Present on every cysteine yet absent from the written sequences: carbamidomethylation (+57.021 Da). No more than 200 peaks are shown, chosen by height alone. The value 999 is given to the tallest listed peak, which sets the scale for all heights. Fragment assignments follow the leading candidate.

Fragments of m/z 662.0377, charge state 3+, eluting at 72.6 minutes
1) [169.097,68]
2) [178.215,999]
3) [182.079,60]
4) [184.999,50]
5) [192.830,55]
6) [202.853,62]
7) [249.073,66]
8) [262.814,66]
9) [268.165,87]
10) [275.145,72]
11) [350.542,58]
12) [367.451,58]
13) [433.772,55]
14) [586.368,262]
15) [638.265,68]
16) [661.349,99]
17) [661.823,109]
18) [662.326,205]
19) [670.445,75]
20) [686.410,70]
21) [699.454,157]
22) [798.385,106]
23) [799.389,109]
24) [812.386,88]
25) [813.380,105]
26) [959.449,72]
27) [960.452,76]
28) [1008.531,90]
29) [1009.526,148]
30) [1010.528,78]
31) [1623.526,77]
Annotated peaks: 169.097: b2, 268.165: b3, 586.368: y6, 699.454: y7
Assignment: PAVLGFEGSANK[GG]IGVGVVR
P(correct): 60%
Also possible: other (confidence 40%)
Observed mass: 1983.091 Da

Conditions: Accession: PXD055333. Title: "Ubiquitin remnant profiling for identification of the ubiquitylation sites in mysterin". Origin (species): Homo sapiens. Conditions of this sample: strain: HEK293T; material: cells; genotype: mysterin RING finger mutant (H4014N) overexpression; extract: K-ε-GG ubiquitin remnant peptide enrichment. Enzymatic digestion was performed using trypsin. Instrument: Orbitrap Fusion Lumos; fragmentation: HCD.